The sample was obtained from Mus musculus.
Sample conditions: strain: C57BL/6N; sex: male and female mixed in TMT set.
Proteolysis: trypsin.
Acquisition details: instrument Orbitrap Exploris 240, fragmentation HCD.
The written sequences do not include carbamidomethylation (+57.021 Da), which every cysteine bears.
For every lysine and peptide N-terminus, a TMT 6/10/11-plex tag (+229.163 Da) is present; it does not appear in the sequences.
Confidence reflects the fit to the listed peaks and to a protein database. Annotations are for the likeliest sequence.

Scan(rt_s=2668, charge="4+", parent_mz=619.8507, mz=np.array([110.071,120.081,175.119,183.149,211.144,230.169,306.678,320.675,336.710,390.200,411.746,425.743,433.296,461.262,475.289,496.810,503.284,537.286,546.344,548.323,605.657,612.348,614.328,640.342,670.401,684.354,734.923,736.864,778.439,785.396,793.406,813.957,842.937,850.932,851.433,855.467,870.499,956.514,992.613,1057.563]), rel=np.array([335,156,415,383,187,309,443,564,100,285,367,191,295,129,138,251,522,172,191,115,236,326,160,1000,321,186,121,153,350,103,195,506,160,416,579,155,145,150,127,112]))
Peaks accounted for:
110.07: H immonium
120.08: F immonium
183.15: internal-PL-CO
211.14: internal-PL
230.17: whole tag
320.68: b3 2+
390.20: b1
425.74: b5 2+
433.30: y2
461.26: b6 2+
475.29: a2
496.81: y5 2+
503.28: b2
546.34: y6 2+
548.32: y3
612.35: a3
640.34: b3
670.40: y8 2+
684.35: b10-H2O 2+
734.92: y9 2+
778.44: y10 2+
813.96: y11 2+
870.50: y12 2+
956.51: b13-NH3 2+
992.61: y5
Potential peptides:
1. CLHPLASETFVSKDGK (confidence 99%)
Formula: C102[13C]12H185N24[15N]3O31S; Explained intensity: 66%; Bonds covered: 12 of 15; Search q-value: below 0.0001; Protein: Four and a half LIM domains protein 1 (Fhl1, P97447); Position in protein: 71-86; Observed mass: 2475.374 Da; Residues the ladder does not order: T9-F10, S12-K13, G15-K16